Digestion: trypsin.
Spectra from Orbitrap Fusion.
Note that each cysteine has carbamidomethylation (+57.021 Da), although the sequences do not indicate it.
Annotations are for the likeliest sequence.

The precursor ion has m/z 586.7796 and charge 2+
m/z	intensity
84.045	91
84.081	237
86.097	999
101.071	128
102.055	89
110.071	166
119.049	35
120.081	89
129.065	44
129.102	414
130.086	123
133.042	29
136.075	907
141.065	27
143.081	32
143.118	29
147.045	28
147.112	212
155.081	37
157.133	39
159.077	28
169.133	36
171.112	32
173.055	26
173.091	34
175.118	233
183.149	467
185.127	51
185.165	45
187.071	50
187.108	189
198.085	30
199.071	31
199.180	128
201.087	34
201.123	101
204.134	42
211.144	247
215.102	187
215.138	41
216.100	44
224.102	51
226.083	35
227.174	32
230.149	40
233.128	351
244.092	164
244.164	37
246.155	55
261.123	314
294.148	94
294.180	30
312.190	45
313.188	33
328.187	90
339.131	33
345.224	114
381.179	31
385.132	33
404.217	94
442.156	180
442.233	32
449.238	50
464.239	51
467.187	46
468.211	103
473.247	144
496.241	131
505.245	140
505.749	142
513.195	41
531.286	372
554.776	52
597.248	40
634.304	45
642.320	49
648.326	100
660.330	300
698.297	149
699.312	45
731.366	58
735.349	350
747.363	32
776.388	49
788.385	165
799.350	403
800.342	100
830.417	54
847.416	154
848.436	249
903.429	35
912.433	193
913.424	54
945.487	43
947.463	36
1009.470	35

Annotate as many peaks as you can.
147.112 y1, 294.148 y2, 381.179 y3, 468.211 y4, 597.248 y5, 698.297 y6, 799.350 y7, 912.433 y8, 505.245 y9 2+, 261.123 b2, 129.102 y1-H2O, 130.086 y1-NH3, 230.149 y2-CH4SO, 634.304 y6-CH4SO, 735.349 y7-CH4SO, 848.436 y8-CH4SO, 945.487 y9-CH4SO, 473.247 y9-CH4SO 2+, 496.241 y9-H2O 2+, 233.128 a2, 554.776 p-CH4SO 2+, 294.180 int(PLT-H2O), 312.190 int(PLT), 84.045 Imm-E-H2O, 84.081 Imm-K-NH3, 86.097 Imm-L/I, 102.055 Imm-E, 136.075 Imm-Y, 505.749 y9 2+ M+1

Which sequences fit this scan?
YPLTTESSM(ox)K
ID confidence: 99%
Runners-up: none in contention